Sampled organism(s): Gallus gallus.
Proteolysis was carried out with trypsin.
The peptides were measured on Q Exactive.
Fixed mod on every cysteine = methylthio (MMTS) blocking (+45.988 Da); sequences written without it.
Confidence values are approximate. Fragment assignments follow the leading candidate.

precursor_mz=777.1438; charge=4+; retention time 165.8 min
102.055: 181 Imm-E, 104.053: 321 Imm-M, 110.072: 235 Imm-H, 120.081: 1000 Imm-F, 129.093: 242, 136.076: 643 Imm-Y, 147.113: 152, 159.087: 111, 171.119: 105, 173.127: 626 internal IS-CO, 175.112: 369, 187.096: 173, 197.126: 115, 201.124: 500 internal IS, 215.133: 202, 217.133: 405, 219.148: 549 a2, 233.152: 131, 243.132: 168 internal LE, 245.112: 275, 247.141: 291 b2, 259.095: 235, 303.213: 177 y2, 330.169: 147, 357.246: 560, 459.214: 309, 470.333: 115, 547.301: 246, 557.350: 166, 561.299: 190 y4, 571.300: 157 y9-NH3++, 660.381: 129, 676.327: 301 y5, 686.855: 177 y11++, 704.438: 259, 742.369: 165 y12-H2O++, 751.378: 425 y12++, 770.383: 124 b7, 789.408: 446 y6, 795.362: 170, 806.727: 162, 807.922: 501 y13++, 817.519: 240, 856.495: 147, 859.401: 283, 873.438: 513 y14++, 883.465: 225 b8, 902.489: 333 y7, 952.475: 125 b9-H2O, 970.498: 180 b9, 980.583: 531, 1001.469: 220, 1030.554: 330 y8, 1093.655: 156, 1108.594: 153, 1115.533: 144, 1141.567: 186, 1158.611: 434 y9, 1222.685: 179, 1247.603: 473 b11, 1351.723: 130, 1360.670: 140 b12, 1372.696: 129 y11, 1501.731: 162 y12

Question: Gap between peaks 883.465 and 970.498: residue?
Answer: Observed 87.033, residue mass 87.032, matched to serine (S).

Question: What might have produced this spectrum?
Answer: VFLESHGISYNIMIEDVQQLLDEEKR, almost certain, 99%

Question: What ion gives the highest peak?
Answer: What appears at m/z 120.081 is Imm-F, namely the immonium ion of phenylalanine.

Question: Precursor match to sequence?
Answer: The error is -0.9 ppm relative to the theoretical m/z of 777.1445.

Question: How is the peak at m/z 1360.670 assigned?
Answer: m/z 1360.670 represents b12, namely the first 12 residues (VFLESHGISYNI), charge 1+.